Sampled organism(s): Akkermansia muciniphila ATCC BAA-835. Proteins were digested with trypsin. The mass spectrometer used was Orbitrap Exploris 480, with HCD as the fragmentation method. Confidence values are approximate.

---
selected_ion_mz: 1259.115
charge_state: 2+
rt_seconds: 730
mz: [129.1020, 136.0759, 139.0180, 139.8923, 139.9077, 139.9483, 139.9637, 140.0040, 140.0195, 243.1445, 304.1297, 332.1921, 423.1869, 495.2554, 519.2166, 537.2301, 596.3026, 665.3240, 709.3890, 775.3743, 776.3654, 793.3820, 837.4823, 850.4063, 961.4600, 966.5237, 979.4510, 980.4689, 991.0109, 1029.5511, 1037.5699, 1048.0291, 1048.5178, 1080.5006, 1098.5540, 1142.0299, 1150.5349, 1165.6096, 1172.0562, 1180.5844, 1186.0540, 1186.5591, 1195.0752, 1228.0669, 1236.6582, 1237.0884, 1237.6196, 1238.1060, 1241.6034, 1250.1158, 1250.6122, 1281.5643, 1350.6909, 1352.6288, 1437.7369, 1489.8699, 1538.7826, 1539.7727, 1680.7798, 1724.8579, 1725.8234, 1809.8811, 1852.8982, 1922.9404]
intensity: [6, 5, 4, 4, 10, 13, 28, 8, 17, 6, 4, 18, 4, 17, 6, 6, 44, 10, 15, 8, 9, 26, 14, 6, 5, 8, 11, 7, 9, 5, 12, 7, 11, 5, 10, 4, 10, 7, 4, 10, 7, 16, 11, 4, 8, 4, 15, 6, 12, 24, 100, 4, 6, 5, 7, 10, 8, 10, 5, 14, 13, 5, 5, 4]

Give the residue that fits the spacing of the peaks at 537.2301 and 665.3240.
Here the gap is 128.0939, a match for lysine (K) with its residue mass of 128.0950.

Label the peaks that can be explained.
y3 +NAK: 332.1921
y4 +Y: 495.2554
y5 +T: 596.3026
y6 +I: 709.3890
y7 +K: 837.4823
y8 +E: 966.5237
y9 +A: 1037.5699
y10 +Q: 1165.6096
y11 +A: 1236.6582
y12 +N: 1350.6909
y13 +S: 1437.7369
y14 +T: 1538.7826
y16 +GE: 1724.8579
y17 +Q: 1852.8982
y18^2 +K: 991.0109
y19^2 +N: 1048.0291
y20^2 +T: 1098.5540
b4: 423.1869
b5 +N: 537.2301
b6 +K: 665.3240
b7 +Q: 793.3820
b8 +G: 850.4063
b9 +E: 979.4510
b10 +T: 1080.5006
b12 +SN: 1281.5643
b13 +A: 1352.6288
b15^2 +QA: 776.3654
b18^2 +EKI: 961.4600
b21^2 +TYN: 1150.5349
b22^2 +A: 1186.0540
y1-18: 129.1020
b3-18: 304.1297
b5-18: 519.2166
b7-18: 775.3743
b21-17^2: 1142.0299
precursor-18^2: 1250.1158
precursor-17^2: 1250.6122
int(NK): 243.1445
imm(Y): 136.0759
b22^2 M+1: 1186.5591
y14 M+1: 1539.7727

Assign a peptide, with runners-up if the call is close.
ASYTNKQGETSNAQAEKITYNAK
Match confidence: confident, 99%

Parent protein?
Organic solvent tolerance-like N-terminal domain-containing protein (Amuc_0678, B2UPY0), residues 232 to 254.

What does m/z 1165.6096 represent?
Peak m/z 1165.6096 -> y10: the last 10 residues (QAEKITYNAK), charge 1+.

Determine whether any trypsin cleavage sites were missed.
2 altogether: after K6 and K17.